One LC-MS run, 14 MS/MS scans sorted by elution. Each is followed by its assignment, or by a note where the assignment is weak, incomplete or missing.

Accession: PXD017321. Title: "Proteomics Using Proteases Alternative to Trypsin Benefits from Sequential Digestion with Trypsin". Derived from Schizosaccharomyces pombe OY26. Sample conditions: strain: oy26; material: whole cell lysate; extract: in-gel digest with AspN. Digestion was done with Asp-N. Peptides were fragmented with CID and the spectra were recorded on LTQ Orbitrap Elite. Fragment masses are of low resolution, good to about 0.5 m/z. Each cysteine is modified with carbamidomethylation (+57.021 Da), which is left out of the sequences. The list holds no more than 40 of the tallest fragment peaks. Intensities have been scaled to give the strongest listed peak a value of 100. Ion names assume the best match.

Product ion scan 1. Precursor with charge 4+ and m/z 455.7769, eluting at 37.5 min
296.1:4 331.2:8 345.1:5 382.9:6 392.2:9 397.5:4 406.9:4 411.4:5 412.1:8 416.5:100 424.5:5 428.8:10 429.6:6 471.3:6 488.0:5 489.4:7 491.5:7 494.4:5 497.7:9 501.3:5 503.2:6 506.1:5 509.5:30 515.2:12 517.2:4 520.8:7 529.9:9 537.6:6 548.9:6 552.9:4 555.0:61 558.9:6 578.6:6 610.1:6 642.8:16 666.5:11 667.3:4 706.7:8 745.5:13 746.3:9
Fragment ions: b_3 = 296.1; y_3 = 331.2; y_13+++ = 428.8; y_5 = 489.4; b_15+++ = 497.7; b_16+++ = 529.9; y_16+++ = 555.0; b_12++ = 610.1; y_13++ = 642.8; b_13++ = 666.5; y_14++ = 706.7; b_15++ = 745.5
Top hit: SAHLKGGAKRVIISAPSK
Estimated confidence: 99%
Also possible: none found
Peptide ends: one end was not made by the enzyme | Residues whose order the peaks leave open: S1-A2, G6-I12, S14-A15, S17-K18

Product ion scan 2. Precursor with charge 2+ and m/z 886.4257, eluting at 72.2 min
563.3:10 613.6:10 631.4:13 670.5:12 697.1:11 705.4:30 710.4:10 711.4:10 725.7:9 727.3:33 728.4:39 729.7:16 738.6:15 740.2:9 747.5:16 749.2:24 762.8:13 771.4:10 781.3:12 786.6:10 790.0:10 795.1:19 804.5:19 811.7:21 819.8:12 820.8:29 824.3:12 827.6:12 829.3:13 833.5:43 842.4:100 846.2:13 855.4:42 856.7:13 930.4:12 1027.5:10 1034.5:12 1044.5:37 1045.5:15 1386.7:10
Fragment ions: y_5 = 631.4; b_13++ = 697.1; y_6-H2O or b_7-NH3 = 710.4; y_6-NH3 = 711.4; b_7 = 727.3; y_6 = 728.4; b_14++ = 747.5; b_10-NH3 or y_9-H2O = 1027.5; b_10 = 1044.5; y_9 = 1045.5; y_12 = 1386.7
Top hit: DAAKNQVAMN(deam)PHNTIF
Estimated confidence: 20%
Also possible: DAAKN(deam)QVAMNPHNTIF [10%]; DAAKNQ(deam)VAMNPHNTIF [10%]; another sequence or form [60%]

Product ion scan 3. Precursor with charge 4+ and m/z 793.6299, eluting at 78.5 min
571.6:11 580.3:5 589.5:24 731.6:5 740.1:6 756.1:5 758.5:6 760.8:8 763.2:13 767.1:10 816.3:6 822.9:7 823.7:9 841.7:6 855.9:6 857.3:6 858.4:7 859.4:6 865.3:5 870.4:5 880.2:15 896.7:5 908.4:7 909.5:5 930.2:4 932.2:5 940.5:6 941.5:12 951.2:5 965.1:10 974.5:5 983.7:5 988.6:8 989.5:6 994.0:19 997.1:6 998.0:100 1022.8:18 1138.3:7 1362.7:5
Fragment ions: y_10++ = 589.5; b_17++ = 940.5; y_25+++ = 941.5; y_26+++ = 965.1; b_18-H2O++ = 988.6; b_18++ = 998.0; b_27+++ = 1022.8; y_24++ = 1362.7
Top hit: DYAPAPKLPPPSHEESYNPPEEYLKQSS selected as M+1
Estimated confidence: 90%
Also possible: none found
Organism: Schizosaccharomyces pombe | Residues whose order the peaks leave open: D1-Y2, A5-Y17, P19-S27

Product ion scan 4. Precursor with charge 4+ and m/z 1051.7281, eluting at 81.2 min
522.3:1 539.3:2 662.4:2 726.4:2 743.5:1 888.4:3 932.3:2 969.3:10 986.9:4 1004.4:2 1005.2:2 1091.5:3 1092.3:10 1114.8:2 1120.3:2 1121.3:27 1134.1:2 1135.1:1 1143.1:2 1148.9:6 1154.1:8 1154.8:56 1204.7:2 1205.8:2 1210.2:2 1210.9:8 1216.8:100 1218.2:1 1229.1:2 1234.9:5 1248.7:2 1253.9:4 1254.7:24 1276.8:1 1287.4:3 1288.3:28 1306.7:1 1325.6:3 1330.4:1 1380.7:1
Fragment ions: b_5-H2O = 539.3; y_8 = 888.4; y_19++ or b_17++ = 969.3; y_31+++ = 1091.5; y_10 = 1154.8; y_37+++ = 1325.6
Top hit: DNLTLWTSDAEYNQSAKEEAPAAAAASENEHPEPKESTT selected as M+1
Estimated confidence: 80%
Also possible: another sequence or form [20%]

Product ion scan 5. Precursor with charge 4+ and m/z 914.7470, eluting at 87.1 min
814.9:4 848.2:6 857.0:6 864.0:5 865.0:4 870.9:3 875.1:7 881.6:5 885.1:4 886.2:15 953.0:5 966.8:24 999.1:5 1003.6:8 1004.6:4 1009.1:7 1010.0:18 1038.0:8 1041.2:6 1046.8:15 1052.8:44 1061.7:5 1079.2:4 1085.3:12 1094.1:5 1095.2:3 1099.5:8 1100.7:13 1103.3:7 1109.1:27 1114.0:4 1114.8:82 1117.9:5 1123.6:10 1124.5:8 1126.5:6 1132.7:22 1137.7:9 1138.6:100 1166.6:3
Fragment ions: b_17++ = 1010.0
Top hit: DKAWEEGWIVPRPPAERTGRRVAIIGSGPAGLAAA selected as M+1
Estimated confidence: 90%
Also possible: none found
Organism: Schizosaccharomyces pombe | Residues whose order the peaks leave open: D1-R17, T18-A35

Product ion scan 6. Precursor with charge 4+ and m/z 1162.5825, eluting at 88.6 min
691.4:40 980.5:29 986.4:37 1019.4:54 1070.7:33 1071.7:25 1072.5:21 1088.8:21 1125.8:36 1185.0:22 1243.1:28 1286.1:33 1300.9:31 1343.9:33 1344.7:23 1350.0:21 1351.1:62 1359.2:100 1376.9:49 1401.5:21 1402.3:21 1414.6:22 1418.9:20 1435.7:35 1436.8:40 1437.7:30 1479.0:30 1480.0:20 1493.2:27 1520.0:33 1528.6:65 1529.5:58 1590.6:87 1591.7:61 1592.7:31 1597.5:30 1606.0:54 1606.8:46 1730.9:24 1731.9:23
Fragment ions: b_6-H2O = 691.4; b_25+++ = 986.4; b_26+++ = 1019.4; b_22++ = 1286.1; b_23++ = 1350.0; y_35+++ = 1401.5; b_24++ = 1414.6; b_12 = 1435.7; y_24++ = 1436.8; b_25++ = 1479.0; b_26++ = 1528.6; y_13 = 1590.6; y_13 M+1 = 1591.7; y_27++ = 1606.0; y_29++ = 1730.9
Top hit: DTVKKHSEFISYPIQLVVTREVEKEVPEEEETEEVKNEE selected as M+2
Estimated confidence: 90%
Also possible: none found
Organism: Schizosaccharomyces pombe | Residues whose order the peaks leave open: D1-K4, K5-I10, S11-Y12, P13-Q15, L16-V22, P27-E39

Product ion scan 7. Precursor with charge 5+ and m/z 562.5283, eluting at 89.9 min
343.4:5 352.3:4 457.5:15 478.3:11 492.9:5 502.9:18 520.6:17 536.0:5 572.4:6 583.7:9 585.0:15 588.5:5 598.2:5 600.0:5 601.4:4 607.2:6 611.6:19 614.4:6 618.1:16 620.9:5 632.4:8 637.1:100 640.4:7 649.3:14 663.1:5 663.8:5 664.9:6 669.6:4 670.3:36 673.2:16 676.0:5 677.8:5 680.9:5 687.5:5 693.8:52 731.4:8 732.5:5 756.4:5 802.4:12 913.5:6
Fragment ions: y_10++ = 457.5; y_11++ = 492.9; y_18+++ = 585.0; b_5-H2O = 614.4; y_19+++ = 618.1; b_5 = 632.4; y_20+++ = 637.1; y_22+++ = 693.8; b_6 = 731.4; b_6 M+1 = 732.5; b_7 = 802.4; y_10 = 913.5
Top hit: DMRQTVAVGVIKAVEKVAPGAAKVTKAA
Estimated confidence: 90%
Also possible: none found
Peptide ends: one end was not made by the enzyme | Residues whose order the peaks leave open: D1-T5, I11-V17, P19-A28

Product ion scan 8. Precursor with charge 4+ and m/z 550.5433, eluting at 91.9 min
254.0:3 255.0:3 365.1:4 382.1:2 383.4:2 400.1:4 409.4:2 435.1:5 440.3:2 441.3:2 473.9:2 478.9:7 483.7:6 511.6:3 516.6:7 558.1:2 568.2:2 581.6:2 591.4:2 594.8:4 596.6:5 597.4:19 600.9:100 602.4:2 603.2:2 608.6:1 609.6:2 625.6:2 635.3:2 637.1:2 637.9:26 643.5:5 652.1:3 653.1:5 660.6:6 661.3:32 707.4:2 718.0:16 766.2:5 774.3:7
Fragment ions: b_2-H2O = 254.0; b_3 = 400.1; y_16+++ = 600.9; b_6 = 653.1; y_11++ = 661.3; b_7 = 766.2
Top hit: (ac)-DNQPGVLIQVFEGERARTK
Estimated confidence: 75%
Also possible: another sequence or form [25%]

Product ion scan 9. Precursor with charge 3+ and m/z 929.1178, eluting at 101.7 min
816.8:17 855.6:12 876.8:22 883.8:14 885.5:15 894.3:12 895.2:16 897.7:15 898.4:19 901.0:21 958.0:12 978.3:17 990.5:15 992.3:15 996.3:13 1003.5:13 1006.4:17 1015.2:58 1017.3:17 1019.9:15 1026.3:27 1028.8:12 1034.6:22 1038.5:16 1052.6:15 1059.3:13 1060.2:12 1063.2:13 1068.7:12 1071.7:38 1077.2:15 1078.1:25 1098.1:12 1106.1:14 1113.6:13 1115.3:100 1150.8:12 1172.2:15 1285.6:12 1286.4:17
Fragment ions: b_18++ = 876.8; b_20++ = 990.5; y_20++ = 1015.2; b_21++ = 1026.3; y_21++ = 1071.7; y_22++ = 1115.3; y_25++ = 1285.6
Top hit: DVNNLSLGIDAAKRAGGVVEATM(ox)CYSG selected as M+1
Estimated confidence: 90%
Also possible: none found
Organism: Schizosaccharomyces pombe | Residues whose order the peaks leave open: D1-V2, N3-L5, G8-V18, V19-E20, T22-G27

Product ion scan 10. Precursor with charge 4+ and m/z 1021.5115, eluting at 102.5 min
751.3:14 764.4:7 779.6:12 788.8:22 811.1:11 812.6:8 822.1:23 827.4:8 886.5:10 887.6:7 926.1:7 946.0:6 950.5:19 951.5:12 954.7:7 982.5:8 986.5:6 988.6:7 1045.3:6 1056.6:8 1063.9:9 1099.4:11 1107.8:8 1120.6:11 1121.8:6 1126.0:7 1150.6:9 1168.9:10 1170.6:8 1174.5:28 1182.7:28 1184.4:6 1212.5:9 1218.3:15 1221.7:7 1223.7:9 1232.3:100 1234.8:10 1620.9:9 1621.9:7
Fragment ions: y_6 = 764.4; b_22+++ = 788.8; y_15++ = 811.1; b_8 = 827.4; y_7 = 950.5; y_7 M+1 = 951.5; y_20++ = 1099.4; y_9 = 1120.6; y_9 M+1 = 1121.8; b_11 = 1170.6; y_22++ = 1184.4; y_10 = 1221.7; y_23++ = 1234.8; y_15 = 1620.9; y_15 M+1 = 1621.9
Top hit: DSRGNPTVEVDLTTETGIHRAIVPSGASTGIWEALEM(ox)R selected as M+1
Estimated confidence: 25%
Also possible: DSRGNPTVEVDLTTETGIHR(cit)AIVPSGASTGIWEALEM(ox)R [10%]; another sequence or form [65%]

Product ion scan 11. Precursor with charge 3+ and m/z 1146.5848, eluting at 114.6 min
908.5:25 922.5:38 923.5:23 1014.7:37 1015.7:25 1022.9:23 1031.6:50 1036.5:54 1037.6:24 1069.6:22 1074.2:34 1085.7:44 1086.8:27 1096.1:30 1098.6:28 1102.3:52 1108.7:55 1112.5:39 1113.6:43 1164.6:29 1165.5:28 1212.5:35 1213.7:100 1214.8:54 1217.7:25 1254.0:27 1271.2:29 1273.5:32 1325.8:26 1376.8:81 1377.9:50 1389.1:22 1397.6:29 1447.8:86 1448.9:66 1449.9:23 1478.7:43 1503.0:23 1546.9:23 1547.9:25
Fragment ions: b_26+++ = 908.5; b_8 = 922.5; b_8 M+1 = 923.5; y_10 = 1014.7; y_10 M+1 = 1015.7; b_19++ = 1031.6; b_9 = 1036.5; y_11 = 1085.7; y_11 M+1 = 1086.8; b_10 = 1164.6; b_23++ = 1212.5; y_13 = 1213.7; y_13 M+1 = 1214.8; y_14 = 1376.8; y_14 M+1 = 1377.9; b_27++ = 1397.6; y_15 = 1447.8; y_15 M+1 = 1448.9; y_16 = 1546.9; y_16 M+1 = 1547.9
Top hit: DFFDGRALNKSIN(deam)PDEAVAYGAAVQAAVLTNKA
Estimated confidence: 40%
Also possible: DFFDGRALN(deam)KSINPDEAVAYGAAVQAAVLTNKA [15%]; DFFDGR(cit)ALNKSINPDEAVAYGAAVQAAVLTNKA [5%]; DFFDGRALNKSINPDEAVAYGAAVQAAVLTN(deam)KA [5%]; another sequence or form [35%]

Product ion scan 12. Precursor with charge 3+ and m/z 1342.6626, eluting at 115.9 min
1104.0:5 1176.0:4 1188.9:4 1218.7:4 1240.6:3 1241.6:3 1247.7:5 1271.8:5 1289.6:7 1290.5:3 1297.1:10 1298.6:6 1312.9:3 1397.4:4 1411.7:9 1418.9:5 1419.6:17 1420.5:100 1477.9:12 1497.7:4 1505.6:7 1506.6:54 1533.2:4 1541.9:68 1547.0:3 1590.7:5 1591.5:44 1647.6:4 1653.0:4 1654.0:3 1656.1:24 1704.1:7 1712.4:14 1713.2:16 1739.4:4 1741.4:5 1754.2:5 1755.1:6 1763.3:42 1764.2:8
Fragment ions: y_12 = 1289.6; y_12 M+1 = 1290.5; y_27++ or b_28++ = 1419.6; b_30++ = 1547.0; y_33++ = 1712.4; y_34++ = 1763.3
Top hit: DVASKTNEVAGDGTTTATVLTRAIFSETVRNVAAGCNPM selected as M+1
Estimated confidence: 30%
Also possible: another sequence or form [70%]

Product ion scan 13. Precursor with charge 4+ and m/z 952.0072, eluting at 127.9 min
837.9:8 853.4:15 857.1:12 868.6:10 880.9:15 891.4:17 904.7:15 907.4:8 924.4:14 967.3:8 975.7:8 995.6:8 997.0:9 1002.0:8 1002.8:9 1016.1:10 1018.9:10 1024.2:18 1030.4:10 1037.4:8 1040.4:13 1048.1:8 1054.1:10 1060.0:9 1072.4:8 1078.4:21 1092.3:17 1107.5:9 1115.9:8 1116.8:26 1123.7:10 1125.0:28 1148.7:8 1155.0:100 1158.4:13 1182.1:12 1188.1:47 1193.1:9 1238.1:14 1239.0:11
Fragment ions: b_18++ = 997.0; y_18++ = 1037.4; y_31-H2O+++ = 1148.7; y_31+++ = 1155.0; y_32+++ = 1188.1
Top hit: DEVDDNLQCIKGGGACLFQ(deam)EKLIAFLAKRLVIVA
Estimated confidence: 30%
Also possible: DEVDDN(deam)LQCIKGGGACLFQEKLIAFLAKRLVIVA [15%]; DEVDDNLQCIKGGGACLFQEKLIAFLAKR(cit)LVIVA [15%]; DEVDDNLQ(deam)CIKGGGACLFQEKLIAFLAKRLVIVA [10%]; another sequence or form [30%]

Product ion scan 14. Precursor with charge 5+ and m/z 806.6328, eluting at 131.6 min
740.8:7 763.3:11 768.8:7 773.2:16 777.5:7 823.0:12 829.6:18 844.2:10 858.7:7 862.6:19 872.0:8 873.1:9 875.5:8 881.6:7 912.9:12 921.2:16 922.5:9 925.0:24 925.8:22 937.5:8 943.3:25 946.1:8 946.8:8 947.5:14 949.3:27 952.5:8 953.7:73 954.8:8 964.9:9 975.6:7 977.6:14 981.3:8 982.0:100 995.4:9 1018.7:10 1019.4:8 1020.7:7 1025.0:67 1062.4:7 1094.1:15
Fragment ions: b_7 = 773.2; b_8 = 844.2; y_9 = 947.5; y_27+++ = 982.0; b_19++ = 1020.7; y_28+++ = 1025.0; b_20++ = 1094.1
Top hit: DGASWKQAIEDGWVPGKTLFPVEEAIKKGSIIMNLLS selected as M+1
Estimated confidence: 90%
Also possible: none found
Organism: Schizosaccharomyces pombe | Residues whose order the peaks leave open: D1-Q7, D11-L19, P21-K28, G29-S37